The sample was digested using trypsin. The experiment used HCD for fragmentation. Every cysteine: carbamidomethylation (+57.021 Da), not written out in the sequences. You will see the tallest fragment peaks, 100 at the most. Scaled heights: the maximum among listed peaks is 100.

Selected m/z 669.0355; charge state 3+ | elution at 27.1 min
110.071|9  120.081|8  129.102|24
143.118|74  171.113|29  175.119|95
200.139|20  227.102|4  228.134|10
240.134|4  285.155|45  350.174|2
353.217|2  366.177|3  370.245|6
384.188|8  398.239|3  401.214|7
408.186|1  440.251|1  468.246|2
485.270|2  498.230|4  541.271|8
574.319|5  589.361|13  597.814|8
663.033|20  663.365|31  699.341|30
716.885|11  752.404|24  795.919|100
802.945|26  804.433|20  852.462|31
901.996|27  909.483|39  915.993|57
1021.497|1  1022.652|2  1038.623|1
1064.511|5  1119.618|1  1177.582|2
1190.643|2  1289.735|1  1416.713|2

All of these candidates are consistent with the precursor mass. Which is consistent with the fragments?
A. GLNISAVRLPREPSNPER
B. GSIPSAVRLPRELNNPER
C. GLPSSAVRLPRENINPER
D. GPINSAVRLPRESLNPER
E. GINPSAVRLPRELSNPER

GLNISAVRLPREPSNPER, choice A. Matches (b and y ions) = 14 for A, 4 for B, 5 for C, 4 for D and 6 for E.

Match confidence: 0.99
Labelled peaks: 143.118 -> a2 | 171.113 -> b2 | 175.119 -> y1 | 200.139 -> LN-CO internal | 227.102 -> EP internal | 228.134 -> LN internal | 285.155 -> b3 | 350.174 -> y6^2+ | 370.245 -> a4 | 384.188 -> y3-NH3 | 398.239 -> b4 | 401.214 -> y3 | 468.246 -> b5-NH3 | 485.270 -> b5 | 498.230 -> y4-NH3 | 541.271 -> y9^2+ | 574.319 -> y15^3+ | 589.361 -> b11^2+ | 597.814 -> y10^2+ | 663.033 -> p-H2O^3+ | 663.365 -> p-NH3^3+ | 699.341 -> y6 | 716.885 -> y12-NH3^2+ | 752.404 -> y13-NH3^2+ | 795.919 -> y14-NH3^2+ | 802.945 -> b15^2+ | 804.433 -> y14^2+ | 852.462 -> y15-NH3^2+ | 909.483 -> y16-NH3^2+ | 915.993 -> b17^2+ | 1064.511 -> y9-NH3 | 1289.735 -> b12-NH3